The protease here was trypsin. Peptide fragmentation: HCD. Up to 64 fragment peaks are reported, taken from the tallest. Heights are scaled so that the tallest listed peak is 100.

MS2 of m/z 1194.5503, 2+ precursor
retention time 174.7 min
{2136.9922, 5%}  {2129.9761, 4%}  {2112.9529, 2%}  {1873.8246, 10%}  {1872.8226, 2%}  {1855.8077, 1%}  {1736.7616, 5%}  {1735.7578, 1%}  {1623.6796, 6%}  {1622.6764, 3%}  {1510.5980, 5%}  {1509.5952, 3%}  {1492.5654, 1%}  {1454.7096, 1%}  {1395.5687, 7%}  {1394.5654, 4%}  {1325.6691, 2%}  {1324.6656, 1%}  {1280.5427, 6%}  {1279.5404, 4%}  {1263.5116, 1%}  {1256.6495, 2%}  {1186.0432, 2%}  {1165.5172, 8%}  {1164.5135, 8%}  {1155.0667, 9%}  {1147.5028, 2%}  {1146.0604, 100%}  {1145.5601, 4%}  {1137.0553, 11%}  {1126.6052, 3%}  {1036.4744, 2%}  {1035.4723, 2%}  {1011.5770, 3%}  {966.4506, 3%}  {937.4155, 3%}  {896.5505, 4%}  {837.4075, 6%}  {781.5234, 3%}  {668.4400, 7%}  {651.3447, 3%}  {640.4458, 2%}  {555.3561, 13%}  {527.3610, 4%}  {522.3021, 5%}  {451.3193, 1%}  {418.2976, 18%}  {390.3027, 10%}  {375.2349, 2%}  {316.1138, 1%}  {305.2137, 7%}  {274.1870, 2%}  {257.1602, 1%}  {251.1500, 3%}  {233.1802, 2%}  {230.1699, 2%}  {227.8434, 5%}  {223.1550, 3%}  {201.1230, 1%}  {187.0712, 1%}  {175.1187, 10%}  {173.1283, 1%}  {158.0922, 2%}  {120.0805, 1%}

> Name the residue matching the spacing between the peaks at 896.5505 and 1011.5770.
The residue mass of aspartate (D) is 115.0269, which matches the gap of 115.0265.

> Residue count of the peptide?
Number of residues: 17.

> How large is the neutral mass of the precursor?
2387.086 Da, which is the difference m/z − 1.00728 multiplied by 2.

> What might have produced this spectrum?
#1 (tmtpro)-IHLLDDDES(ph)EGEEFTVR - 99%

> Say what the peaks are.
immonium F (120.0805), y1-NH3 (158.0922), y1 (175.1187), y2-NH3 (257.1602), y2 (274.1870), whole tag (305.2137), internal EGE (316.1138), y3 (375.2349), a1 (390.3027), b1 (418.2976), y4 (522.3021), a2 (527.3610), b2 (555.3561), a3 (640.4458), y5 (651.3447), b3 (668.4400), b4 (781.5234), y7 (837.4075), b5 (896.5505), y8 (966.4506), b6 (1011.5770), y9-H3PO4 (1035.4723), b7 (1126.6052), prec-H3PO4++ (1145.5601), y10-H3PO4 (1164.5135), y10-H3PO4 M+1 (1165.5172), prec-NH3++ (1186.0432), y11-H3PO4 (1279.5404), y11-H3PO4 M+1 (1280.5427), b9-H3PO4 (1324.6656), b9-H3PO4 M+1 (1325.6691), y12-H3PO4 (1394.5654), y13-H3PO4 (1509.5952), y13-H3PO4 M+1 (1510.5980), y14-H3PO4 (1622.6764), y15-H3PO4 (1735.7578), y16-H3PO4 (1872.8226)

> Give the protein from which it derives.
Recombining binding protein suppressor of hairless (RBPJ, Q06330), residues 222 to 238.